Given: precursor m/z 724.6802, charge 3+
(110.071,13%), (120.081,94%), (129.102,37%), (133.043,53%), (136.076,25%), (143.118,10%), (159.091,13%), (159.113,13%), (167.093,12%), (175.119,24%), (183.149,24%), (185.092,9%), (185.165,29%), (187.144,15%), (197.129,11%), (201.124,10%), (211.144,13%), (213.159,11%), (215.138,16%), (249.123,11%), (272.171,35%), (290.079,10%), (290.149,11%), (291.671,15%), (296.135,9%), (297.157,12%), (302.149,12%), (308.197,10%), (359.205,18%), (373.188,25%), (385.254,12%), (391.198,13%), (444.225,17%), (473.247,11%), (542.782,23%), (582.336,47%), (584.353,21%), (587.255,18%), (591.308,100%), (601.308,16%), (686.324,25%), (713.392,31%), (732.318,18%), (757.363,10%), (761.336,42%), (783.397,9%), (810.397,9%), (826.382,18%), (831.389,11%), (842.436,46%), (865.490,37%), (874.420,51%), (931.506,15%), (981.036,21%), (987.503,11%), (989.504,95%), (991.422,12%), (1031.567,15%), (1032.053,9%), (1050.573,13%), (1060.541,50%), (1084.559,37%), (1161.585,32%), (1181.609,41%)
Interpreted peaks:
y10(2+) 591.308
C(cam) immonium 133.043
y7 874.420
y6 761.336
y10 1181.609
y9 1084.559
a2 185.165
b3 373.188
y1 175.119
y9(2+) 542.782
y3 359.205
b6 732.318
y5 601.308
b8 991.422
y4 473.247
b2 213.159
y8 987.503
b7 831.389
internal-PPL 308.197
First choice: VLC(cam)ETEVC(cam)PPLLC(cam)QNPSR [99%]
Theoretical neutral mass: 2171.0173 Da
Bonds covered: 13 of 17
Organism: Homo sapiens
Order not fixed by the main ion series: V1-L2, E4-E6, P16-S17

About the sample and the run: Organism(s): Homo sapiens. Conditioned medium filtered and concentrated (10 kDa), ethanol-precipitated, trypsin in-solution digest, SPE desalting; 1 µg peptide on nano-RSLC C18 50 cm, 180 min gradient, Q Exactive Plus, DDA top15 HCD. Conditions of this sample: strain: LN308 glioblastoma cell line; material: conditioned medium (secretome); medium: serum-free DMEM; extract: ethanol-precipitated proteins, tryptic digest. The digestion used trypsin. Note that fragmentation was by HCD.